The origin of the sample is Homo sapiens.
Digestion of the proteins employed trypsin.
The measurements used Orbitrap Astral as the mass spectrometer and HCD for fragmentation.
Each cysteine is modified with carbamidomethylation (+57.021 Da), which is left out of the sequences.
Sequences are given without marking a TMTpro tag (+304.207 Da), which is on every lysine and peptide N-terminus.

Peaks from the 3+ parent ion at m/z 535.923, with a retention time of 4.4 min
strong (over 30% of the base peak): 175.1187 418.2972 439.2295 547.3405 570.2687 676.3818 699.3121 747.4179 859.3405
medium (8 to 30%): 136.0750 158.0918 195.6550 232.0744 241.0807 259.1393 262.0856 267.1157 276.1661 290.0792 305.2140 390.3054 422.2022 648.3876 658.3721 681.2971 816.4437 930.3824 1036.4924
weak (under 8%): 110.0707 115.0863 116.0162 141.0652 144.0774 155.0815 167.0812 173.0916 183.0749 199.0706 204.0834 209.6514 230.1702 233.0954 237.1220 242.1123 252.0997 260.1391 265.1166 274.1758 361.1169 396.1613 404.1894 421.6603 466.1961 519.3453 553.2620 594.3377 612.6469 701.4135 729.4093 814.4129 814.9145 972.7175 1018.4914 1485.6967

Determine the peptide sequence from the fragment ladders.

A precursor at m/z 535.923 with charge 3+ means a neutral mass of 1604.747 Da.

Series: y; read from: C-terminus; start: water plus a proton (19.018):
y1 175.1187: +156.1009 = R
y2 276.1661: +101.0474 = T
y3 439.2295: +163.0634 = Y
y4 570.2687: +131.0392 = M
y5 699.3121: +129.0434 = E
y6 859.3405: +160.0284 = C(+57.02)
y7 930.3824: +71.0419 = A
From the final y ion to the full peptide (MH+): 675.37 = an unassigned stretch

b fragments, read from the N-terminus, starting with one proton (1.007):
b1 418.2972: +417.2899 = L/I with the terminal +304.21
b2 547.3405: +129.0433 = E
b3 676.3818: +129.0413 = E
b4 747.4179: +71.0361 = A
b6 1036.4924: +289.0745 = a gap that may be C(+57.02) + E (this step gives no order)

Record: peptide IEEACEMYTR, matched; mass 1604.750 Da, calculated. The mass differences alone cannot distinguish L from I.

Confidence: 99%
Marked peaks: 136.08 [imm. Y], 158.09 [y1-NH3+], 175.12 [y1+], 232.07 [internal AC], 237.12 [internal YT-CO], 259.14 [y2-NH3+], 262.09 [internal CE-CO], 265.12 [internal YT], 276.17 [y2+], 290.08 [internal CE], 305.21 [whole tag], 361.12 [internal EAC], 390.31 [a1+], 396.16 [internal MYT], 418.30 [b1+], 421.66 [y6-NH3++], 422.20 [y3-NH3+], 439.23 [y3+], 519.35 [a2+], 547.34 [b2+], 570.27 [y4+], 648.39 [a3+], 658.37 [b3-H2O+], 676.38 [b3+], 681.30 [y5-H2O+], 699.31 [y5+], 729.41 [b4-H2O+], 747.42 [b4+], 859.34 [y6+], 930.38 [y7+], 1036.49 [b6+]